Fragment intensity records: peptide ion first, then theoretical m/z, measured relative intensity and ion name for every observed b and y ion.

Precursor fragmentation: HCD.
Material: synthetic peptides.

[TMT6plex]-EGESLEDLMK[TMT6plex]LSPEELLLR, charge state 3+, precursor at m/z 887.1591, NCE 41
1426.883 3 [y10],
1233.587 10 [b9],
1130.095 3 [b16^2],
1102.547 17 [b8],
1073.553 16 [b15^2],
1069.625 22 [y9],
1009.032 10 [b14^2],
989.462 75 [b7],
956.541 34 [y8],
895.984 22 [b12^2],
893.521 3 [y13^2],
874.436 22 [b6],
869.509 39 [y7],
852.468 20 [b11^2],
836.007 21 [y12^2],
795.926 33 [b10^2],
779.465 7 [y11^2],
772.456 4 [y6],
745.393 25 [b5],
713.945 8 [y10^2],
643.414 31 [y5],
632.309 42 [b4],
545.277 52 [b3],
514.371 43 [y4],
416.234 20 [b2],
401.287 12 [y3],
359.213 48 [b1],
288.203 14 [y2],
175.119 100 [y1]

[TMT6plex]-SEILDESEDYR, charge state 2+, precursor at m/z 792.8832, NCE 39
1410.647 3 [b10],
1247.584 13 [b9],
1132.557 3 [b8],
1003.515 4 [b7],
916.482 6 [b6],
913.353 3 [y7],
798.326 11 [y6],
787.440 23 [b5],
672.413 8 [b4],
669.284 3 [y5],
559.329 16 [b3],
453.209 5 [y3],
446.245 24 [b2],
338.182 100 [y2],
317.202 9 [b1],
175.119 29 [y1]

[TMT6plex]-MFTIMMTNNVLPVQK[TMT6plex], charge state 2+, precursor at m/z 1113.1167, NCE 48
1085.540 2 [b7],
984.492 8 [b6],
853.451 31 [b5],
813.540 3 [y5],
722.411 50 [b4],
700.456 23 [y4],
609.327 100 [b3],
603.403 5 [y3],
508.279 69 [b2],
504.334 24 [y2],
376.276 34 [y1],
361.211 89 [b1]

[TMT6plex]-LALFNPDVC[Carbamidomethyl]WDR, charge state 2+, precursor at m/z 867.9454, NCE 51
1000.567 2 [b7],
947.404 1 [y7],
788.487 9 [b5],
735.324 13 [y5],
674.444 15 [b4],
636.256 3 [y4],
527.375 49 [b3],
476.225 5 [y3],
414.291 96 [b2],
343.254 100 [b1],
290.146 6 [y2],
175.119 71 [y1]

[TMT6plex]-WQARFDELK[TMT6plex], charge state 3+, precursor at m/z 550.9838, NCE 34
1275.668 3 [b8],
1162.584 4 [b7],
1033.542 5 [b6],
880.498 22 [y5],
733.429 26 [y4],
638.338 7 [b8^2],
618.402 55 [y3],
615.345 20 [b3],
581.796 22 [b7^2],
554.322 5 [y7^2],
544.308 34 [b2],
517.274 100 [b6^2],
489.360 47 [y2],
459.761 2 [b5^2],
416.250 21 [b1],
386.227 25 [b4^2],
376.276 57 [y1]

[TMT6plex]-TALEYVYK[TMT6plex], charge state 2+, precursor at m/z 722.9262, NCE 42
1114.635 6 [y7],
930.513 8 [y5],
906.513 13 [b6],
807.445 45 [b5],
801.471 15 [y4],
644.382 75 [b4],
638.407 19 [y3],
539.339 48 [y2],
515.339 32 [b3],
402.255 53 [b2],
376.276 100 [y1],
331.218 46 [b1]

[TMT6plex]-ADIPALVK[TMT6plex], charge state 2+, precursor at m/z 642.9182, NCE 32
984.629 10 [y7],
909.561 13 [b7],
869.602 30 [y6],
810.492 13 [b6],
756.518 97 [y5],
697.408 9 [b5],
659.465 6 [y4],
626.371 3 [b4],
588.428 9 [y3],
529.318 66 [b3],
475.344 14 [y2],
416.234 100 [b2],
378.763 2 [y5^2],
376.276 31 [y1],
301.207 12 [b1]

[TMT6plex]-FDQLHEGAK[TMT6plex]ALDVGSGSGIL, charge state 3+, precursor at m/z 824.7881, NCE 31
1114.589 64 [b18^2],
1086.078 10 [b17^2],
1042.562 12 [b16^2],
999.510 12 [b6],
970.536 19 [b14^2],
942.025 29 [b13^2],
892.491 100 [b12^2],
870.467 19 [b5],
834.977 29 [b11^2],
778.435 33 [b10^2],
742.917 24 [b9^2],
733.408 43 [b4],
689.383 33 [y8],
620.324 14 [b3],
564.288 12 [b8^2],
528.769 17 [b7^2],
500.258 26 [b6^2],
492.266 31 [b2],
435.737 21 [b5^2],
377.239 5 [b1],
245.186 12 [y2],
132.102 5 [y1]

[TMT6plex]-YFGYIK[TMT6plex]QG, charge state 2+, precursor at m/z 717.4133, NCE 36
1041.593 72 [y7],
894.525 62 [y6],
873.471 64 [b5],
837.503 24 [y5],
760.387 100 [b4],
679.897 19 [b7^2],
674.440 56 [y4],
615.868 41 [b6^2],
597.323 54 [b3],
561.356 97 [y3],
540.302 47 [b2],
393.234 91 [b1]

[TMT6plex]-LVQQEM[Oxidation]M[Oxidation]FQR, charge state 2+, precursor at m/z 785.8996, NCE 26
1396.680 10 [b9],
1268.622 12 [b8],
1228.545 26 [y9],
1129.476 26 [y8],
1121.553 5 [b7],
1001.418 17 [y7],
974.518 16 [b6],
873.359 7 [y6],
827.482 52 [b5],
744.317 21 [y5],
698.440 25 [b4],
597.281 7 [y4],
570.381 35 [b3],
450.246 14 [y3],
442.323 87 [b2],
343.254 100 [b1],
303.178 7 [y2],
175.119 47 [y1]

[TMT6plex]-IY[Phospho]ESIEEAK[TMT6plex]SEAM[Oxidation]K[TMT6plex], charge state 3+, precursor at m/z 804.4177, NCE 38
1244.565 16 [b8],
1173.528 28 [b7],
1044.485 38 [b6],
944.971 27 [b12^2],
915.443 15 [b5],
909.452 37 [b11^2],
848.963 10 [y11^2],
844.931 18 [b10^2],
810.423 25 [y5],
805.447 16 [y10^2],
802.359 28 [b4],
801.415 51 [b9^2],
748.905 11 [y9^2],
723.391 9 [y4],
715.327 38 [b3],
684.384 13 [y8^2],
619.863 19 [y7^2],
594.348 14 [y3],
586.284 25 [b2],
523.311 7 [y2],
376.276 100 [y1],
343.254 89 [b1]

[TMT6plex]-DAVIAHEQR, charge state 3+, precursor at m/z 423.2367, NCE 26
753.400 9 [y6],
699.424 42 [b5],
640.316 52 [y5],
628.387 51 [b4],
569.279 59 [y4],
547.296 3 [b8^2],
515.303 100 [b3],
483.266 12 [b7^2],
462.257 5 [y8^2],
432.220 39 [y3],
418.745 16 [b6^2],
416.234 29 [b2],
377.204 9 [y6^2],
345.197 4 [b1],
320.662 33 [y5^2],
303.178 24 [y2],
285.143 57 [y4^2],
175.119 10 [y1]